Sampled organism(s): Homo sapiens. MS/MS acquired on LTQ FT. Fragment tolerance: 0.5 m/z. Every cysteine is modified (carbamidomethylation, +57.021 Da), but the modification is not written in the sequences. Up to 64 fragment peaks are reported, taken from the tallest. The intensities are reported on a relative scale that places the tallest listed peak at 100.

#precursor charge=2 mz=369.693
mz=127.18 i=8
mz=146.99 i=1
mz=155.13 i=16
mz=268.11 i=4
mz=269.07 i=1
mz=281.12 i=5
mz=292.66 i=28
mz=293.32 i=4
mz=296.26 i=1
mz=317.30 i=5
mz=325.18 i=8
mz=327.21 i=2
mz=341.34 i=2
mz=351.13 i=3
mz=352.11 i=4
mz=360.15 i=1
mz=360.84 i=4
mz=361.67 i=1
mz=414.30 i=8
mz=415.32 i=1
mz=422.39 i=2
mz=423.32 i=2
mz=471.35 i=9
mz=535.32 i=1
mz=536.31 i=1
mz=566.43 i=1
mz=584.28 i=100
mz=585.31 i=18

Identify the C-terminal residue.
Lysine, written K.

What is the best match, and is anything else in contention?
GPP[Oxidation]GPP[Oxidation]GK [0.95]; GPP[Oxidation]GP[Oxidation]PGK [0.05]
Same sequence; the site is what is uncertain.

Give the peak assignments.
- a2, 127.18
- b2, 155.13
- b3, 268.11
- y6^2, 292.66
- y3, 317.30
- b4, 325.18
- prec-H2O^2, 360.84
- y4, 414.30
- y4 13C, 415.32
- b5, 422.39
- y5, 471.35
- y6, 584.28
- y6 13C, 585.31

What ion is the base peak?
Peak at m/z 584.28, assigned y6: the last 6 residues (PGPPGK), charge 1+.